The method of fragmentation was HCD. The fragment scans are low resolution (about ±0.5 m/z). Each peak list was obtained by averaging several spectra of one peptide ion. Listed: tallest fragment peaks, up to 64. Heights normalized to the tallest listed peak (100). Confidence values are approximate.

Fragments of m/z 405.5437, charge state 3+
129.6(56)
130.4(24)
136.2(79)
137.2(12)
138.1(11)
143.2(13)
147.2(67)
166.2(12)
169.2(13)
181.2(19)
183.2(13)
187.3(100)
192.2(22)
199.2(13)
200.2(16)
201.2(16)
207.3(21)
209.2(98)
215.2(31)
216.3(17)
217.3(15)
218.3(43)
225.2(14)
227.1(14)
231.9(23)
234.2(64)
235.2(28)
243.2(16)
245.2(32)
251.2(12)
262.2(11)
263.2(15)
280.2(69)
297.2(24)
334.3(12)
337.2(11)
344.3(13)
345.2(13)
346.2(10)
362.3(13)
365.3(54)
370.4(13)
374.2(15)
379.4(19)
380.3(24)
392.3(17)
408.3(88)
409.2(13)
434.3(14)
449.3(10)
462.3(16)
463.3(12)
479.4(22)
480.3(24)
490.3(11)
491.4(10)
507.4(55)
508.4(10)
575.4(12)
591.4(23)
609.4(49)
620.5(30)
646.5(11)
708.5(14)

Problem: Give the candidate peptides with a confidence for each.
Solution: AHAQVVEDFAK
Confidence: confident

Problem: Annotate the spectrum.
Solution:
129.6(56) unknown
130.4(24) unknown
136.2(79) unknown
137.2(12) unknown
138.1(11) unknown
143.2(13) unknown
147.2(67) y1
166.2(12) unknown
169.2(13) unknown
181.2(19) a2
183.2(13) unknown
187.3(100) unknown
192.2(22) unknown
199.2(13) unknown
200.2(16) y2-H2O
201.2(16) unknown
207.3(21) unknown
209.2(98) b2
215.2(31) unknown
216.3(17) unknown
217.3(15) unknown
218.3(43) y2
225.2(14) unknown
227.1(14) unknown
231.9(23) unknown
234.2(64) unknown
235.2(28) unknown
243.2(16) unknown
245.2(32) unknown
251.2(12) unknown
262.2(11) b3-H2O
263.2(15) unknown
280.2(69) b3
297.2(24) unknown
334.3(12) unknown
337.2(11) unknown
344.3(13) unknown
345.2(13) unknown
346.2(10) unknown
362.3(13) unknown
365.3(54) y3
370.4(13) unknown
374.2(15) unknown
379.4(19) unknown
380.3(24) unknown
392.3(17) unknown
408.3(88) b4
409.2(13) b4 isotope
434.3(14) unknown
449.3(10) unknown
462.3(16) y4-H2O
463.3(12) unknown
479.4(22) unknown
480.3(24) y4
490.3(11) unknown
491.4(10) unknown
507.4(55) b5
508.4(10) b5 isotope
575.4(12) unknown
591.4(23) unknown
609.4(49) y5
620.5(30) unknown
646.5(11) unknown
708.5(14) y6